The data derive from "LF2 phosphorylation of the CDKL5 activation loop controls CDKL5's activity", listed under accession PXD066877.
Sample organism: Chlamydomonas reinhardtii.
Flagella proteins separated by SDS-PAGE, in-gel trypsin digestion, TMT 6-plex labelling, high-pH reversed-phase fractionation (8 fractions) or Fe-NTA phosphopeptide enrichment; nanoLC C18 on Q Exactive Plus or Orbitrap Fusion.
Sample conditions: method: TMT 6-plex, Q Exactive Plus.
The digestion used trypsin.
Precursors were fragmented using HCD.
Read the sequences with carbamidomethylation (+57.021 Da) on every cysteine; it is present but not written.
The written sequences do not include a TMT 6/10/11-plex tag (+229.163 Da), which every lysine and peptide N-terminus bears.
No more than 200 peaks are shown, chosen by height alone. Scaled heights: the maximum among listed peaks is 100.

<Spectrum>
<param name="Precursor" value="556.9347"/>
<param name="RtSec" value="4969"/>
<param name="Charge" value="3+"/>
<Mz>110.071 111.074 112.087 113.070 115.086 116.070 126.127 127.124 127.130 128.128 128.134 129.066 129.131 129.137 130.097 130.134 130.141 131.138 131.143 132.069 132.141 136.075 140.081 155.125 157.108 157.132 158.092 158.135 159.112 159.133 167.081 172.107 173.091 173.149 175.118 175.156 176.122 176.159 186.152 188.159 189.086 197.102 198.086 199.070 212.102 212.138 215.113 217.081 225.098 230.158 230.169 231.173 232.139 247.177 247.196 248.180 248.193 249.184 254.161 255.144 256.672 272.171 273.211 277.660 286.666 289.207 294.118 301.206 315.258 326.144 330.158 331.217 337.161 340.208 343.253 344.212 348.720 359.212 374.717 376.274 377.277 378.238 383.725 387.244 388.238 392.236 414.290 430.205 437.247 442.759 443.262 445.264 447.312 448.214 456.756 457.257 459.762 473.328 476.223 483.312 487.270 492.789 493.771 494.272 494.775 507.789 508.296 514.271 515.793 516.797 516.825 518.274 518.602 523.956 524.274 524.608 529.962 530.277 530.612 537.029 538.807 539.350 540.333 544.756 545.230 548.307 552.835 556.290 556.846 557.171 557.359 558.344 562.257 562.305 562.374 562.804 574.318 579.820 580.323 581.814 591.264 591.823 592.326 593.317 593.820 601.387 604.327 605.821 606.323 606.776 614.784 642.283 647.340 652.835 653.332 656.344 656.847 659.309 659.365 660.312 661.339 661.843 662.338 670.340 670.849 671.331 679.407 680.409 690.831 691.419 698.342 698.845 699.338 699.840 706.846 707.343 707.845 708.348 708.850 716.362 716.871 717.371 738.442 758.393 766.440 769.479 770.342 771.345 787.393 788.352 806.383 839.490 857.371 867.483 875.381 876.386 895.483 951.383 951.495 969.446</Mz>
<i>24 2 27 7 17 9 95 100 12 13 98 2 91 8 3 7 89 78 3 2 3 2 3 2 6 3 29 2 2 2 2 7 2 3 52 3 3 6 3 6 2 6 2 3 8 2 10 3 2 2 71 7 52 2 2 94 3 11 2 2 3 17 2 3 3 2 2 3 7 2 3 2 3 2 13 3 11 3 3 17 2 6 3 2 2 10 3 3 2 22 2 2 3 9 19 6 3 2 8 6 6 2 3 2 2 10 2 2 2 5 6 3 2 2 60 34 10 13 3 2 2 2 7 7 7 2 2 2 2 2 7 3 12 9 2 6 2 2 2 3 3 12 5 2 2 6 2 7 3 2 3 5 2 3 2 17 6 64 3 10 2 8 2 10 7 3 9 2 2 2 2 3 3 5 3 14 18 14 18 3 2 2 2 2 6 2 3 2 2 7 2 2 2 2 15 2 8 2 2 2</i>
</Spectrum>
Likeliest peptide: LAS[Phospho]GRSEPNSEGR
Confidence: 0.99
Chemical formula: C61[13C]4H111N21[15N]O27P
Monoisotopic mass: 1667.7831 Da
Backbone bonds with an ion: 10 of 12
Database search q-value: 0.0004
From protein: Cilia- and flagella-associated protein 91 (CHLRE_07g330700v5, A0A2K3DJU2)
Organism: Chlamydomonas reinhardtii
Neutral mass: 1667.782 Da
Explained peaks: 112.087 (imm R-NH3); 126.127 (reporter ion); 127.124 (reporter ion); 127.130 (reporter ion); 128.128 (reporter ion); 128.134 (reporter ion); 129.131 (reporter ion); 129.137 (reporter ion); 130.134 (reporter ion); 130.141 (reporter ion); 131.138 (reporter ion); 131.143 (reporter ion); 132.141 (reporter ion+i); 157.108 (y1-H2O); 158.092 (y1-NH3); 175.118 (y1); 176.122 (y1+i); 189.086 (int(SE-CO)); 199.070 (int(SE-H2O)); 212.102 (int(PN)); 215.113 (y2-NH3); 217.081 (int(SE)); 230.169 (cleaved tag); 231.173 (cleaved tag+i); 232.139 (y2); 315.258 (a1); 330.158 (y6^2); 343.253 (b1); 348.720 (b5-H3PO4^2); 392.236 (b6-H3PO4^2); 414.290 (b2); 430.205 (y4-H2O); 448.214 (y4); 456.756 (b7-H3PO4^2); 457.257 (b7-H3PO4^2+i); 483.312 (b3-H3PO4); 524.274 (p-H3PO4^3); 524.608 (p-H3PO4^3+i); 540.333 (b4-H3PO4); 544.756 (y10^2); 545.230 (y5-NH3); 562.257 (y5); 562.305 (b9-H3PO4^2); 562.804 (b9-H3PO4^2+i); 605.821 (b10-H3PO4^2); 606.323 (b10-H3PO4^2+i); 614.784 (y12-H3PO4^2); 642.283 (y6-NH3); 659.309 (y6); 660.312 (y6+i); 670.340 (b11-H3PO4^2); 698.845 (b12-H3PO4^2); 770.342 (y7-H2O); 771.345 (y7-H2O+i); 788.352 (y7); 857.371 (y8-H2O); 875.381 (y8); 876.386 (y8+i)